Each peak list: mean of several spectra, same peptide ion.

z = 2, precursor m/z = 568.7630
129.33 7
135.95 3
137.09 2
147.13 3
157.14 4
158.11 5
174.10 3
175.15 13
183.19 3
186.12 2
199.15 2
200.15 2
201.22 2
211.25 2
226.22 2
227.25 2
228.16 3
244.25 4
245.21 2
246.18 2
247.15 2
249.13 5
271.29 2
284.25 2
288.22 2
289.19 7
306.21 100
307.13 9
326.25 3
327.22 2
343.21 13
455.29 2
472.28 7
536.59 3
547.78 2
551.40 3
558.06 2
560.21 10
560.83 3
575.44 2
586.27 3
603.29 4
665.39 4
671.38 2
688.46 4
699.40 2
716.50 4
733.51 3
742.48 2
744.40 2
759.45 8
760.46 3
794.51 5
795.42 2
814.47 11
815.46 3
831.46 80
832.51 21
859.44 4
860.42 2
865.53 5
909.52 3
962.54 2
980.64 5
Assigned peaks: 175.15: y1 +R, 306.21: y2 +M, 665.39: y5 +MID, 794.51: y6 +E, 909.52: y7 +D, 228.16: b2 +RA, 343.21: b3 +D, 472.28: b4 +E, 603.29: b5 +M, 716.50: b6 +I, 831.46: b7 +D, 157.14: y1-H2O, 158.11: y1-NH3, 288.22: y2-H2O, 289.19: y2-NH3, 326.25: b3-NH3, 586.27: b5-NH3, 699.40: b6-NH3, 814.47: b7-NH3, 200.15: a2, 795.42: y6 13C, 815.46: b7-NH3 13C, 832.51: b7 13C
Suggested sequence: RADEMIDMR
Chance of being right: 99%
Mods: none
Theoretical neutral mass: 1135.5114 Da
Intensity explained: 69%
Order not shown by the fragments: R1-A2

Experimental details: The material is from Zea mays. Method used for fragmentation: HCD. MS2 resolution: low (0.5 m/z tolerance).